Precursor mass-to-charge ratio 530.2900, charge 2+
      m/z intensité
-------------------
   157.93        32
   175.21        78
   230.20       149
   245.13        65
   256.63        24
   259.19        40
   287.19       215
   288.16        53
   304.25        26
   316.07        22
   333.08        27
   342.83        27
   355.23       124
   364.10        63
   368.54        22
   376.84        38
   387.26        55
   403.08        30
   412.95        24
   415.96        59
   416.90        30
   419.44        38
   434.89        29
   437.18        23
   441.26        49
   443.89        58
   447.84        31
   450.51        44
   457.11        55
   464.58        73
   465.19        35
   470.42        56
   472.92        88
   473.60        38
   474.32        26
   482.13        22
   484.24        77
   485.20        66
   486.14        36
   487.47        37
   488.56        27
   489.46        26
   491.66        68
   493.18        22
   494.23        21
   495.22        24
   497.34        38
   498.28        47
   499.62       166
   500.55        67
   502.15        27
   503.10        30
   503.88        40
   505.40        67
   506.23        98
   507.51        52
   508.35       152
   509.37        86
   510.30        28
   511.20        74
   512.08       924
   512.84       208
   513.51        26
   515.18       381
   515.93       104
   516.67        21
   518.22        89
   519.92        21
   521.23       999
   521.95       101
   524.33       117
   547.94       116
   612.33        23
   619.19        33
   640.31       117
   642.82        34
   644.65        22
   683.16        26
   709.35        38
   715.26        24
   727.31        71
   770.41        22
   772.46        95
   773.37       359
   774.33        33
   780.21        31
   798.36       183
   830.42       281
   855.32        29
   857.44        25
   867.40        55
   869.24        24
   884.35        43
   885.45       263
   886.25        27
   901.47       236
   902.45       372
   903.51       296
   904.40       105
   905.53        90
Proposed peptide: [TMT6plex]-GPGAQSASR
Match confidence: almost certain
Mods: a TMT 6/10/11-plex tag on the N-terminus; Chemical formula: C40[13C]4H75N14[15N]O15; Matched intensity: 37%; Neutral mass: 1058.565 Da; Termini: one end was not made by the enzyme; Residues the ladder does not order: P2-G3
Peak annotations: y3 = 333.08, y6 = 619.19, y8 = 773.37, b1 = 287.19, b3 = 441.26, b4 = 512.08, b5 = 640.31, b6 = 727.31, b7 = 798.36, b8 = 885.45, y3-NH3 = 316.07, b6-H2O = 709.35, b8-H2O = 867.40, a1 = 259.19, precursor-H2O 2+ = 521.23, y8 isotope = 774.33

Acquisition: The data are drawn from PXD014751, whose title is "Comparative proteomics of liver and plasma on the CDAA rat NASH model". The sample derives from Rattus norvegicus. Digestion protease: trypsin. Peptides were fragmented with CID and the spectra were recorded on Orbitrap Fusion Lumos. Fragment tolerance: 0.5 m/z.